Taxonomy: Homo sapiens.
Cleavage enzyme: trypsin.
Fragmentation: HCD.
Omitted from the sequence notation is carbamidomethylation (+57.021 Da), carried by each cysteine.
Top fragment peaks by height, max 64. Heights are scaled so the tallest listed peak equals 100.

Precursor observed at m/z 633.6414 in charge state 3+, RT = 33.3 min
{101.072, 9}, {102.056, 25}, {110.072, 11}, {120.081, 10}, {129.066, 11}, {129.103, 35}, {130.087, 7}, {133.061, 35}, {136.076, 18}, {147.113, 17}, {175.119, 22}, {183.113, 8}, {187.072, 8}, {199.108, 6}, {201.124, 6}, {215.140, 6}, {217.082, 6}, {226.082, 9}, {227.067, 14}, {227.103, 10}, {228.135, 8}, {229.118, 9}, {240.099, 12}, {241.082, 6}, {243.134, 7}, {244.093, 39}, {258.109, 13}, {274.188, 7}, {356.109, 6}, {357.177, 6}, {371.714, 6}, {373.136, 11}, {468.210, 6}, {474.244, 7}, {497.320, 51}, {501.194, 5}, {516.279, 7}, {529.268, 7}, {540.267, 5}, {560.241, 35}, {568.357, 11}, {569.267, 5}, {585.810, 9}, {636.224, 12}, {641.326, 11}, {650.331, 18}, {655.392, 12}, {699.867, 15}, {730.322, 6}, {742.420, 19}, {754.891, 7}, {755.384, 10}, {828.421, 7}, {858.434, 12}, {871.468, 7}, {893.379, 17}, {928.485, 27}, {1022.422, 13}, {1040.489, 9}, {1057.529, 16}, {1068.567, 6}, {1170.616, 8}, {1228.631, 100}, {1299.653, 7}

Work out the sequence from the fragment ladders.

The neutral mass is 1897.902 Da for the 3+ precursor at m/z 633.6414.

For the y series, read from the C-terminus and start from water plus a proton (19.018):
y1 147.113: +128.095 = K
y ion 497.320: +350.207 = an open gap
y ion 568.357: +71.037 = A
y ion 655.392: +87.035 = S
y ion 742.420: +87.028 = S
y ion 871.468: +129.048 = E
y ion 928.485: +57.017 = G
y ion 1057.529: +129.044 = E
y ion 1170.616: +113.087 = L/I
y ion 1299.653: +129.037 = E
Beyond the last y ion, up to the whole peptide (MH+): 599.26 = an open gap

From a start of one proton (1.007), the b ions read from the N-terminal end:
b2 244.093: +243.086 = possibly D + Q, or E + N, or G + W (order not shown)
b3 373.136: +129.043 = E
b4 501.194: +128.058 = Q

Across the two ladders, b 501.194 to the complement of y 1299.653: 99.07 = V

These singly charged ions give only part of the sequence: (243.086 Da)EQVELEGESSA(350.207 Da)K. Leu and Ile weigh the same, so both are written L.

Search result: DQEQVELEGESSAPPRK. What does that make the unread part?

The gap of 243.086 is DQ, calculated 243.086.
The gap of 350.207 is PPR, calculated 350.207.
Total: 1897.902 Da calculated, 1897.902 Da from the precursor.

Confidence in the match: 0.99
Explained peaks:
147.113	y1
497.320	y4
568.357	y5
655.392	y6
742.420	y7
371.714	y7²⁺
871.468	y8
928.485	y9
1057.529	y10
529.268	y10²⁺
1170.616	y11
585.810	y11²⁺
1299.653	y12
650.331	y12²⁺
699.867	y13²⁺
828.421	y15²⁺
244.093	b2
373.136	b3
501.194	b4
129.103	y1-H2O
130.087	y1-NH3
641.326	y12-H2O²⁺
754.891	y14-H2O²⁺
755.384	y14-NH3²⁺
226.082	b2-H2O
227.067	b2-NH3
356.109	b3-NH3
187.072	internal EG
201.124	internal VE-CO
215.140	internal EL-CO
217.082	internal ES
228.135	internal QV
229.118	internal VE
240.099	internal QE-H2O
243.134	internal EL
258.109	internal QE
357.177	internal EQV
101.072	Q immonium
102.056	E immonium